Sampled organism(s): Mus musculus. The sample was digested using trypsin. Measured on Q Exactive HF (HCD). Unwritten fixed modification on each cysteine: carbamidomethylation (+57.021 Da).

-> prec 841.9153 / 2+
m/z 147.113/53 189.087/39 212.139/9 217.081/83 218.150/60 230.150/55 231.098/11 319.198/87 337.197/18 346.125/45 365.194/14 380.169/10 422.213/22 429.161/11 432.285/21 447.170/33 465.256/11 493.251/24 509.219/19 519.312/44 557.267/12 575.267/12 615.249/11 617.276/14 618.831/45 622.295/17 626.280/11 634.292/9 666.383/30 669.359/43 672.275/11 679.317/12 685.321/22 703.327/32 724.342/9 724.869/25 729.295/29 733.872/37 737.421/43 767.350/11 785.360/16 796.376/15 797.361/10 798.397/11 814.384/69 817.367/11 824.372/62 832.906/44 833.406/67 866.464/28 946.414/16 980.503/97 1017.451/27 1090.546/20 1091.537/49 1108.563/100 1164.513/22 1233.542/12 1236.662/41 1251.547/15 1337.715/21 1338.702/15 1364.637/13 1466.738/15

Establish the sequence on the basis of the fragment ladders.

Precursor neutral mass is 1681.816 Da (m/z 841.9153, charge state 2+).

The y series goes from the C-terminus, and its starting value is water plus a proton (19.018):
y1 147.113: +128.095 = K
y2 218.150: +71.037 = A
y3 319.198: +101.048 = T
y4 432.285: +113.087 = L/I
y5 519.312: +87.027 = S
y6 666.383: +147.071 = F
y7 737.421: +71.038 = A
y8 866.464: +129.043 = E
y9 980.503: +114.039 = N
y10 1108.563: +128.060 = Q
y11 1236.662: +128.099 = K
y12 1337.715: +101.053 = T
y13 1466.738: +129.023 = E
From the final y ion to the full peptide (MH+): 216.09 = a gap, perhaps D + T, or E + S

Here is the b series, read from the N-terminus and starting from a proton (1.007):
b2 217.081: +216.074 = a gap, perhaps D + T, or E + S
b3 346.125: +129.044 = E
b4 447.170: +101.045 = T
b5 575.267: +128.097 = K
b6 703.327: +128.060 = Q
b7 817.367: +114.040 = N
b8 946.414: +129.047 = E
b9 1017.451: +71.037 = A
b10 1164.513: +147.062 = F
b11 1251.547: +87.034 = S
b12 1364.637: +113.090 = L/I
MH+ minus water minus the last b ion: 300.18 = a gap, left open

Sequence with mass gaps: (216.074 Da)ETKQNEAFSLTAK. I and L are not distinguished.

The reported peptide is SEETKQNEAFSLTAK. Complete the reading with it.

SE accounts for the 216.074 gap (calc. 216.075).
Peptide mass: 1681.816 Da (calculated).

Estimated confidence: 0.99
Peak labels: {"y1": 147.113, "a2": 189.087, "int. TK-18": 212.139, "b2": 217.081, "y2": 218.150, "int. TK": 230.150, "int. ET": 231.098, "y3": 319.198, "b3": 346.125, "b4-18": 429.161, "y4": 432.285, "b4": 447.170, "b9^2": 509.219, "y5": 519.312, "b5": 575.267, "b11-18^2": 617.276, "y11^2": 618.831, "b11^2": 626.280, "y6": 666.383, "y12^2": 669.359, "b6-18": 685.321, "b6": 703.327, "b13-18^2": 724.342, "y13-18^2": 724.869, "y13^2": 733.872, "y7": 737.421, "y14^2": 798.397, "b7": 817.367, "prec-18^2": 832.906, "prec-17^2": 833.406, "y8": 866.464, "b8": 946.414, "y9": 980.503, "b9": 1017.451, "y10-18": 1090.546, "y10-17": 1091.537, "y10": 1108.563, "b10": 1164.513, "b11-18": 1233.542, "y11": 1236.662, "b11": 1251.547, "y12": 1337.715, "b12": 1364.637, "y13": 1466.738}